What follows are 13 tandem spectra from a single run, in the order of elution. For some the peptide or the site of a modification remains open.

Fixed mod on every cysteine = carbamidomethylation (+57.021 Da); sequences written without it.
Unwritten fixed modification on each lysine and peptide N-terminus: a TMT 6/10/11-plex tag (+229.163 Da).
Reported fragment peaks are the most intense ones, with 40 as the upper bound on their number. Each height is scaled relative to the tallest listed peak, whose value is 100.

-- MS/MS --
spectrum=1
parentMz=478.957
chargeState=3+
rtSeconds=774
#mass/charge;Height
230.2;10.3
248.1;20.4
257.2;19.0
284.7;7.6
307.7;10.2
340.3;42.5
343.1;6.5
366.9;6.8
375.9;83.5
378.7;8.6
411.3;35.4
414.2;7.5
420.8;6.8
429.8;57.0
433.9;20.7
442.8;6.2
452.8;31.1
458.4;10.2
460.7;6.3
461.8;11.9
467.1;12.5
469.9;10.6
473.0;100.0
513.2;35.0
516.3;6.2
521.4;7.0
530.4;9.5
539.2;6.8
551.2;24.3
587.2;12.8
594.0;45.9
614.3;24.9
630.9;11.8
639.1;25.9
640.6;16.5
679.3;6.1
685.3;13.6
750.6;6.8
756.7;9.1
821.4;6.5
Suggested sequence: AIHQAATHK (high, 99%)
Calculated mass: 1433.8509 Da; Backbone bonds with an ion: 7 of 8; Organism: Mus musculus; Precursor neutral mass: 1433.849 Da
Ions assigned: y(2) +HK = 513.2; y(2)²⁺ = 257.2; y(3) +T = 614.3; y(3)²⁺ = 307.7; y(4) +A = 685.3; y(4)²⁺ = 343.1; y(5)²⁺ +A = 378.7; y(6)²⁺ +Q = 442.8; b(2) +AI = 414.2; b(3) +H = 551.2; b(4) +Q = 679.3; b(4)²⁺ = 340.3; b(5)²⁺ +A = 375.9; b(6) +A = 821.4; b(6)²⁺ = 411.3; b(7)²⁺ +T = 461.8; b(8)²⁺ +H = 530.4; b(7)-H2O²⁺ = 452.8; b(8)-H2O²⁺ = 521.4; p-H2O³⁺ = 473.0

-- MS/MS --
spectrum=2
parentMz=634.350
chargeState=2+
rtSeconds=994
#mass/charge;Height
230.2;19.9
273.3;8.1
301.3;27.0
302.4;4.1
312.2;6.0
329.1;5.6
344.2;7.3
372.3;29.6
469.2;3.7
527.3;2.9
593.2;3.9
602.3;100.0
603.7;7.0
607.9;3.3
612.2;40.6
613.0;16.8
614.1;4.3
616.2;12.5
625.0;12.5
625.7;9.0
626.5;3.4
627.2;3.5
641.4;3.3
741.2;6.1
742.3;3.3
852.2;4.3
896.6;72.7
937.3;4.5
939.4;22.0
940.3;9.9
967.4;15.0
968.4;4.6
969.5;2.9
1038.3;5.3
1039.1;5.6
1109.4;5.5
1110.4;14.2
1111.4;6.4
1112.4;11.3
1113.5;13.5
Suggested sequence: AAPGTGGPTPGR (high, 99%)
Calculated mass: 1266.6883 Da; Backbone bonds with an ion: 6 of 11; Organism: Mus musculus; Precursor neutral mass: 1266.685 Da
Ions assigned: y(3) +PGR = 329.1; y(5) +PT = 527.3; y(7) +GG = 641.4; y(10) +PGT = 896.6; y(11) +A = 967.4; b(1) +A = 301.3; b(2) +A = 372.3; b(3) +P = 469.2; b(5) +GT = 627.2; b(7) +GG = 741.2; b(9) +PT = 939.4; a(1) = 273.3; a(2) = 344.2; p-H2O²⁺ = 625.0; b(9) 13C = 940.3; y(11) 13C = 968.4

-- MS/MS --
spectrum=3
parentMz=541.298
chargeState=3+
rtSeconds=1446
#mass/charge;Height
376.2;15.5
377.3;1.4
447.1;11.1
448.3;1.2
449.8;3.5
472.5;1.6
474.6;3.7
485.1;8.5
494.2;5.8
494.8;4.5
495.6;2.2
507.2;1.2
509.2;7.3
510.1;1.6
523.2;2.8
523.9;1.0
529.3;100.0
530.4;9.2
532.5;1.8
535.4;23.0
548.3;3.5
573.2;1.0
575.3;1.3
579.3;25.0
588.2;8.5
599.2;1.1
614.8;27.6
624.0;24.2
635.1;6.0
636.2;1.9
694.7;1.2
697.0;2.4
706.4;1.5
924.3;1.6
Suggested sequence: DNPGTTTASTAK (fairly high, 90%)
Calculated mass: 1620.8725 Da; Backbone bonds with an ion: 4 of 11; Precursor neutral mass: 1620.872 Da
Ions assigned: y(1) +K = 376.2; y(2) +A = 447.1; y(3) +T = 548.3; y(4) +S = 635.1; b(8)²⁺ = 494.2; b(10)²⁺ +ST = 588.2; b(11)²⁺ +A = 624.0; b(7)-H2O²⁺ = 449.8; b(8)-H2O²⁺ = 485.1; b(10)-H2O²⁺ = 579.3; b(11)-H2O²⁺ = 614.8; p-H2O³⁺ = 535.4; y(1) 13C = 377.3; y(2) 13C = 448.3; y(4) 13C = 636.2

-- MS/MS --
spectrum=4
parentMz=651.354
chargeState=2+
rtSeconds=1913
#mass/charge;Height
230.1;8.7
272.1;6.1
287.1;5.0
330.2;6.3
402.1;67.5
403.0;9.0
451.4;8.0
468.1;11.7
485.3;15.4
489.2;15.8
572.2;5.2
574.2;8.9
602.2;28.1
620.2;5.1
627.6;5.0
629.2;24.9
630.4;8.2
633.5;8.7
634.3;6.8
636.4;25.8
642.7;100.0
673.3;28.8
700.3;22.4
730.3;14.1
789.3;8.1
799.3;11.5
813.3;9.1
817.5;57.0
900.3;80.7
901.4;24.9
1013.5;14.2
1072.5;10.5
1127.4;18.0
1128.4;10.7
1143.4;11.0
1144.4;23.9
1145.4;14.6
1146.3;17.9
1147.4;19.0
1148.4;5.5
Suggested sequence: GDSLAGSPVNR (high, 99%)
Calculated mass: 1300.6938 Da; Backbone bonds with an ion: 9 of 10; Organism: Mus musculus; Precursor neutral mass: 1300.693 Da
Ions assigned: y(4) = 485.3; y(5) +S = 572.2; y(6) +G = 629.2; y(7) +A = 700.3; y(8) +L = 813.3; y(9) +S = 900.3; b(1) +G = 287.1; b(2) +D = 402.1; b(3) +S = 489.2; b(4) +L = 602.2; b(5) +A = 673.3; b(6) +G = 730.3; b(7) +S = 817.5; b(9) +PV = 1013.5; b(10) +N = 1127.4; y(2)-NH3 = 272.1; y(4)-NH3 = 468.1; b(7)-H2O = 799.3; a(4) = 574.2; p-H2O²⁺ = 642.7; b(2) 13C = 403.0; y(6) 13C = 630.4; y(9) 13C = 901.4; b(10) 13C = 1128.4

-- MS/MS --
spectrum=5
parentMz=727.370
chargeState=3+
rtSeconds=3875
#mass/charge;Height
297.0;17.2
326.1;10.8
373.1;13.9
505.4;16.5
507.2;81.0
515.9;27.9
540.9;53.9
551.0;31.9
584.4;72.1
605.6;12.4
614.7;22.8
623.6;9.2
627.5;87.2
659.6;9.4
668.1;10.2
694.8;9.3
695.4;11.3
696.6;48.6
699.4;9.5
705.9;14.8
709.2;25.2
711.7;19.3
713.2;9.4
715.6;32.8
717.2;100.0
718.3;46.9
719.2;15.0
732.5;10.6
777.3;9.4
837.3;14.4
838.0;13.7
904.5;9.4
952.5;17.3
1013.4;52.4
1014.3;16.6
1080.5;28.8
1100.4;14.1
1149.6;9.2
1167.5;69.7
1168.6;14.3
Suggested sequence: ASPAAPLDGASPAQPSCPTR (fairly high, 90%)
Calculated mass: 2179.0895 Da; Backbone bonds with an ion: 8 of 19; Precursor neutral mass: 2179.088 Da
Ions assigned: y(3) +PTR = 373.1; y(6) +PSC = 717.2; y(9) +PAQ = 1013.4; y(9)²⁺ = 507.2; y(10) +S = 1100.4; y(10)²⁺ = 551.0; y(12)²⁺ +GA = 614.7; y(15)²⁺ +PLD = 777.3; b(7) = 837.3; b(8) +D = 952.5; b(9)²⁺ +G = 505.4; b(10) +A = 1080.5; b(10)²⁺ = 540.9; b(11) +S = 1167.5; b(11)²⁺ = 584.4; b(14)²⁺ +PAQ = 732.5; b(17)²⁺ +PSC = 904.5; y(6) 13C = 718.3; y(9) 13C = 1014.3; b(11) 13C = 1168.6

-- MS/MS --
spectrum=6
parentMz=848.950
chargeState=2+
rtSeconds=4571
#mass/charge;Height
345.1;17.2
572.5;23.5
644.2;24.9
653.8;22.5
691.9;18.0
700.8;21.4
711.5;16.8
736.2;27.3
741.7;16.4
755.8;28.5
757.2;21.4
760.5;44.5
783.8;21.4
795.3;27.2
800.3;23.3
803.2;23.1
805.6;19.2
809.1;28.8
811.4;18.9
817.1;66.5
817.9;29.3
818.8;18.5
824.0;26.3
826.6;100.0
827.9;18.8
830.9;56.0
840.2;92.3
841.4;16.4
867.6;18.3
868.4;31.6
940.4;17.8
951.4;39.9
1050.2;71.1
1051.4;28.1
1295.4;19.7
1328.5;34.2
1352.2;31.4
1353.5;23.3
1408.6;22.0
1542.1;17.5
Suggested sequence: DGPTASCTVPLPPR (low, 60%)
Precursor neutral mass: 1695.885 Da
Ions assigned: b(1) +D = 345.1; b(11) = 1328.5; a(4) = 572.5; p-H2O²⁺ = 840.2

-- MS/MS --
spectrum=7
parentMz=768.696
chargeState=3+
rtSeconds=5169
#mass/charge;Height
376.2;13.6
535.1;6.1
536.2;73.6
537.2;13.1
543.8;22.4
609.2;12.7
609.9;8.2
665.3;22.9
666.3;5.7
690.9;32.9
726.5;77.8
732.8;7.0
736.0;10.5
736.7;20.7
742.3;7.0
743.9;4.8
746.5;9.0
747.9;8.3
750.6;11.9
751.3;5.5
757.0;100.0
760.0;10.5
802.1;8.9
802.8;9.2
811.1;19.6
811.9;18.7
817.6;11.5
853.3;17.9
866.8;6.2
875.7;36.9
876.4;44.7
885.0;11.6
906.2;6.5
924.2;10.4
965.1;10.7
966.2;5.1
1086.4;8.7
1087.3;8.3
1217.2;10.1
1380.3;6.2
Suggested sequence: CPEGAGDAVMYASTECK (high, 99%)
Calculated mass: 2303.0638 Da; Backbone bonds with an ion: 7 of 16; Precursor neutral mass: 2303.066 Da
Ions assigned: y(1) +K = 376.2; y(2) +C = 536.2; y(3) +E = 665.3; y(5) +ST = 853.3; y(6) +A = 924.2; y(8)²⁺ +MY = 609.9; b(9) = 1086.4; b(9)²⁺ = 543.8; b(10)²⁺ +M = 609.2; b(11)²⁺ +Y = 690.9; b(12)²⁺ +A = 726.5; b(15)²⁺ +STE = 885.0; b(16)²⁺ +C = 965.1; y(6)-H2O = 906.2; b(15)-H2O²⁺ = 875.7; y(2) 13C = 537.2; y(3) 13C = 666.3

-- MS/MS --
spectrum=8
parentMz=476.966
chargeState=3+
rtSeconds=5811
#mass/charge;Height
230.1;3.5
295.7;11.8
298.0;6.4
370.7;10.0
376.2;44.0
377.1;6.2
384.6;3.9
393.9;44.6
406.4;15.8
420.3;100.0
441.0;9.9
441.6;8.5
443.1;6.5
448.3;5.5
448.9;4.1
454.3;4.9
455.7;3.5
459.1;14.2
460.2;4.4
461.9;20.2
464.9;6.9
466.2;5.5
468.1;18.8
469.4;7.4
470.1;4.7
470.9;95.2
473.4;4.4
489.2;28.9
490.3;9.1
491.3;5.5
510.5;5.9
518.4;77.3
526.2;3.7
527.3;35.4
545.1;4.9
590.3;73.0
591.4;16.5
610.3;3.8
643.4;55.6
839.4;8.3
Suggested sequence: DLGQPVTLK (high, 99%)
Calculated mass: 1427.8754 Da; Backbone bonds with an ion: 5 of 8; Organism: Mus musculus; Precursor neutral mass: 1427.876 Da
Ions assigned: y(1) +K = 376.2; y(2) +L = 489.2; y(3) +T = 590.3; y(3)²⁺ = 295.7; y(5)²⁺ +PV = 393.9; b(5)²⁺ = 370.7; b(6) +V = 839.4; b(6)²⁺ = 420.3; b(8)²⁺ +TL = 527.3; y(5)-H2O²⁺ = 384.6; b(7)-H2O²⁺ = 461.9; b(8)-H2O²⁺ = 518.4; y(1) 13C = 377.1; y(2) 13C = 490.3; y(3) 13C = 591.4

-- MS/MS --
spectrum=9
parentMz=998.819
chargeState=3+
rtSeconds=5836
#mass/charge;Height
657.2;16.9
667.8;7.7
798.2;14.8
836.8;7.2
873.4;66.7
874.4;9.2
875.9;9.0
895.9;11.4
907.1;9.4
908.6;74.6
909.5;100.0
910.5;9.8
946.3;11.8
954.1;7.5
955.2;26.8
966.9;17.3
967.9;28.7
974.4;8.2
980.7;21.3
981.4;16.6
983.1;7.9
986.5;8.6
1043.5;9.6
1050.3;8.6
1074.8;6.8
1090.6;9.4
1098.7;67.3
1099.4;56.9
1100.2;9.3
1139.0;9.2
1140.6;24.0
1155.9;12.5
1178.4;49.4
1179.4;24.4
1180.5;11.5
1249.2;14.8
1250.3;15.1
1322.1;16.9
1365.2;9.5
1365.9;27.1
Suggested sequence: EKEPAEGNESSEAPSPVNAM[+15.9949]NSFV (fairly high, 90%)
Calculated mass: 2993.4330 Da; Backbone bonds with an ion: 7 of 23; Precursor neutral mass: 2993.435 Da
Ions assigned: y(7) = 798.2; y(11) = 1178.4; b(8)²⁺ = 657.2; b(12)²⁺ = 873.4; b(13)²⁺ +A = 908.6; b(17)²⁺ = 1098.7; b(18)²⁺ +N = 1155.9; b(21)²⁺ +AM[+15.9949]N = 1322.1; b(22)²⁺ +S = 1365.9; y(11) 13C = 1179.4

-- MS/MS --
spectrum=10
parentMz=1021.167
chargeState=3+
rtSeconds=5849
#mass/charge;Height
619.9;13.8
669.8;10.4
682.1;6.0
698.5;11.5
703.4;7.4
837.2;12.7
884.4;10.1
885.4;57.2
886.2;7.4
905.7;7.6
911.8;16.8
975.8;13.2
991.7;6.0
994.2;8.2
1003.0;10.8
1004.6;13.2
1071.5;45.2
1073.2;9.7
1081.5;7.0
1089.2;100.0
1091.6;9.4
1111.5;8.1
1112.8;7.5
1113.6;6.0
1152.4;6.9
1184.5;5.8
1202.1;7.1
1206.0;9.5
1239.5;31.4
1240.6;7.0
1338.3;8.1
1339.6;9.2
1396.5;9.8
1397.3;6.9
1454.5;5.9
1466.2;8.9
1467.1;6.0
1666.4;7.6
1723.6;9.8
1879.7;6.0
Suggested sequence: GPSLSVDPEGAPSTAAGPGLPHGEGSTACR (fairly high, 90%)
Calculated mass: 3060.4774 Da; Backbone bonds with an ion: 10 of 29; Organism: Mus musculus; Precursor neutral mass: 3060.479 Da
Ions assigned: y(8) = 837.2; y(10) +PH = 1071.5; y(11) +L = 1184.5; y(13) +PG = 1338.3; y(13)²⁺ = 669.8; y(14)²⁺ +G = 698.5; y(19)²⁺ = 911.8; y(21)²⁺ +GA = 975.8; y(23)²⁺ +PE = 1089.2; y(28)²⁺ = 1339.6; b(7) = 885.4; b(9) +PE = 1111.5; b(17) = 1723.6; b(22)²⁺ = 1112.8; b(24)²⁺ +GE = 1206.0; b(11) or y(26)²⁺ = 1239.5

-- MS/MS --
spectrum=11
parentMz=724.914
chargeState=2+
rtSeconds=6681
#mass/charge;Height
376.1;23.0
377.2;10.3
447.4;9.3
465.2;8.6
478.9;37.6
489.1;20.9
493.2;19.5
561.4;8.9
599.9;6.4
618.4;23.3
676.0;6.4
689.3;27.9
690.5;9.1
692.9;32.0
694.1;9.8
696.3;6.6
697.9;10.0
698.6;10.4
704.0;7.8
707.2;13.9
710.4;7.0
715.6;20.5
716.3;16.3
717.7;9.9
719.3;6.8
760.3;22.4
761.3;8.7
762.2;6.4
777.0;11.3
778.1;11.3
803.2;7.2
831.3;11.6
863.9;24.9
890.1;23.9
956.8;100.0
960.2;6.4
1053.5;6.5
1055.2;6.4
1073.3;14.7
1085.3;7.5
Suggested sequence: MEQVNELK (fairly high, 95%)
Calculated mass: 1447.8110 Da; Backbone bonds with an ion: 2 of 7; Precursor neutral mass: 1447.813 Da
Ions assigned: y(1) +K = 376.1; y(2) +L = 489.1; b(6) = 960.2; b(7) +L = 1073.3; b(7)-H2O = 1055.2; a(4) = 689.3; a(5) = 803.2; y(3) or b(3) = 618.4; b(5) or y(5) = 831.3; p-H2O²⁺ = 715.6

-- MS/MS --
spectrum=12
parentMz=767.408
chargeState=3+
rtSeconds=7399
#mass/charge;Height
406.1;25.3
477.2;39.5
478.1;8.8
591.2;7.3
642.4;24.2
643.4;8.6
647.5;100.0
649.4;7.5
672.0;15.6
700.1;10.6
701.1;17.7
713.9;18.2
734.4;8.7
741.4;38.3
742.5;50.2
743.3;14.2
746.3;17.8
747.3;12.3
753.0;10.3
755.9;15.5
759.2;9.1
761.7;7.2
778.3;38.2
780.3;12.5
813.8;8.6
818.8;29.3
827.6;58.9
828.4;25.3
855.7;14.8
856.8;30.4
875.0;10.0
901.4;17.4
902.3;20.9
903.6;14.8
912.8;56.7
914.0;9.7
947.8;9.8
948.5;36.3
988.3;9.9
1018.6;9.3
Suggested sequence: TVLVVCGPEQNGAVGLACAR (fairly high, 90%)
Calculated mass: 2299.1980 Da; Backbone bonds with an ion: 11 of 19; Organism: Mus musculus; Precursor neutral mass: 2299.202 Da
Ions assigned: y(3) +CAR = 406.1; y(4) +A = 477.2; y(7) +VGL = 746.3; y(10) +NGA = 988.3; y(13)²⁺ +PEQ = 672.0; y(15)²⁺ +CG = 780.3; b(4) = 642.4; b(5) +V = 741.4; b(6) +C = 901.4; b(11)²⁺ = 713.9; b(12)²⁺ +G = 742.5; b(13)²⁺ +A = 778.3; b(14)²⁺ +V = 827.6; b(16)²⁺ +GL = 912.8; b(17)²⁺ +A = 948.5; b(16)-H2O²⁺ = 903.6; p-H2O³⁺ = 761.7; y(4) 13C = 478.1; b(4) 13C = 643.4

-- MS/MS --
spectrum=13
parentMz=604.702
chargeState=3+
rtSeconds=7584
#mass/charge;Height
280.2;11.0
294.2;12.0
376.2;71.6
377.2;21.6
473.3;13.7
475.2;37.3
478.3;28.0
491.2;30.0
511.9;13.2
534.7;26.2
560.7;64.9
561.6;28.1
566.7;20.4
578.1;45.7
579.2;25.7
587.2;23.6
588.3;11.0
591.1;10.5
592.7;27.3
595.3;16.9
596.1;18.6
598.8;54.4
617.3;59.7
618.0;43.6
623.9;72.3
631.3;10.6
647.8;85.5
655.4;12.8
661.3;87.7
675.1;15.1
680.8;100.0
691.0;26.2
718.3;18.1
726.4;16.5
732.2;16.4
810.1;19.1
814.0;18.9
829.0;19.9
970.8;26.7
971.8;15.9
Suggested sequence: KPAAELIQAAWR (high, 98%)
Calculated mass: 1811.0823 Da; Backbone bonds with an ion: 6 of 11; Precursor neutral mass: 1811.084 Da
Ions assigned: y(5) = 631.3; b(1) +K = 587.2; b(1)²⁺ = 294.2; b(5)²⁺ = 478.3; b(8)²⁺ +LIQ = 655.4; b(9)²⁺ +A = 691.0; b(10)²⁺ +A = 726.4; p-H2O³⁺ = 598.8; b(1) 13C = 588.3

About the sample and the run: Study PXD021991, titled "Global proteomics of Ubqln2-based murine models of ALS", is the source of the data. Species in the dataset: Homo sapiens and Mus musculus. Experimental condition: material: hippocampus; tmt channels: Ubqln2 knockout and wild type littermates mixed; method: TMT10-plex SPS-MS3, Orbitrap Fusion; fraction: 10. For digestion, trypsin was used. The data were collected using CID fragmentation. Low-resolution MS/MS; allow 0.5 m/z on fragment masses.